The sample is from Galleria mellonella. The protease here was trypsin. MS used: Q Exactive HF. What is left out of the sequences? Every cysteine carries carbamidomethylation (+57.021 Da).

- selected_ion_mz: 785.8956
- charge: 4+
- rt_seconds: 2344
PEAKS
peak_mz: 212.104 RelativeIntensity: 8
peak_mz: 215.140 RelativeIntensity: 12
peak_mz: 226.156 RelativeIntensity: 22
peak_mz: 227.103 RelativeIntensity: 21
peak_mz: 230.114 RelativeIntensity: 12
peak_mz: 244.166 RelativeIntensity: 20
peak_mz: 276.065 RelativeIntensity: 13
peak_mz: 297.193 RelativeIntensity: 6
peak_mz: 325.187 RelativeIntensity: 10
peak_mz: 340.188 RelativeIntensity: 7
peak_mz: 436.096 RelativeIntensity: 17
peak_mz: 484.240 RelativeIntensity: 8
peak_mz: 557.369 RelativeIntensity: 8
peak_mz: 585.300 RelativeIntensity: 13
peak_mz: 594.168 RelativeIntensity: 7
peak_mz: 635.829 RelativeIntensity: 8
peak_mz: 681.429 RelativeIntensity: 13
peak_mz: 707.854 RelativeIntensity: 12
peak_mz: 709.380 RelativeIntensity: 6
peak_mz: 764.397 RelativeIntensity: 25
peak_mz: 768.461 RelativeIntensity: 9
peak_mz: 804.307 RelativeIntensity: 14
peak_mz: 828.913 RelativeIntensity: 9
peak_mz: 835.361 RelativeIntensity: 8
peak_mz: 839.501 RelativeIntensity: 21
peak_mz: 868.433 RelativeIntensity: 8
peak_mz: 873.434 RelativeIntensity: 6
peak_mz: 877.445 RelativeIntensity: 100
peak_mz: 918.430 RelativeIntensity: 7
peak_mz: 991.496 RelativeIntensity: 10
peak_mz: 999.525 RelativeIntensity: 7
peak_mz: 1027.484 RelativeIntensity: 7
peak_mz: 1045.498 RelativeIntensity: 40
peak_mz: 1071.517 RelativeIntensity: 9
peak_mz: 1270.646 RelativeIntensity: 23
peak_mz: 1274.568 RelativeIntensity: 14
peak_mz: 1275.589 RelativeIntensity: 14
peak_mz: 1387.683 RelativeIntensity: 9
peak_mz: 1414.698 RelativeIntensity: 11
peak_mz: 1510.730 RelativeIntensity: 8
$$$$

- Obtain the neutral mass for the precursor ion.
  Neutral mass: 3139.553 Da; formula: (m/z − 1.00728) × 4.

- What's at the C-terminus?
  Lysine (K).

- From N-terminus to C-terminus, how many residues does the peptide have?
  The peptide is 29 residues long.

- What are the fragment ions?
  m/z 212.104: b3-H2O+
m/z 215.140: int. TL
m/z 226.156: y2-H2O+
m/z 227.103: int. PE
m/z 230.114: b3+
m/z 244.166: y2+
m/z 276.065: int. CD
m/z 325.187: b4-H2O+
m/z 340.188: int. IPE
m/z 436.096: int. CCD
m/z 484.240: int. PELGS
m/z 585.300: y16+++
m/z 635.829: y11++
m/z 681.429: b7+
m/z 707.854: y13++
m/z 764.397: y14++
m/z 768.461: b8+
m/z 828.913: y15++
m/z 835.361: y7+
m/z 839.501: b9+
m/z 868.433: y16-H2O++
m/z 877.445: y16++
m/z 991.496: y18++
m/z 999.525: b10+
m/z 1027.484: y9-H2O+
m/z 1045.498: y9+
m/z 1071.517: y19++
m/z 1270.646: y11+
m/z 1387.683: b13+
m/z 1414.698: y13+

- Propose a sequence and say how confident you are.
  GATLKPISACCDIPELGSPKPLTECSNPK (0.99)

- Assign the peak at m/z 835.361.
  m/z 835.361, ion y7+, the last 7 residues (TECSNPK), charge 1+.

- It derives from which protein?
  Odorant-binding protein (OBP7, A0A6G6C234), residues 28 to 56; number of other genes with the same peptide: 1.

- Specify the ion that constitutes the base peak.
  Ion y16++ is the peak at m/z 877.445: the last 16 residues (PELGSPKPLTECSNPK), charge 2+.

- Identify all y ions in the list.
  y2, y7, y9, y11, y13, y14, y15, y16, y18 and y19.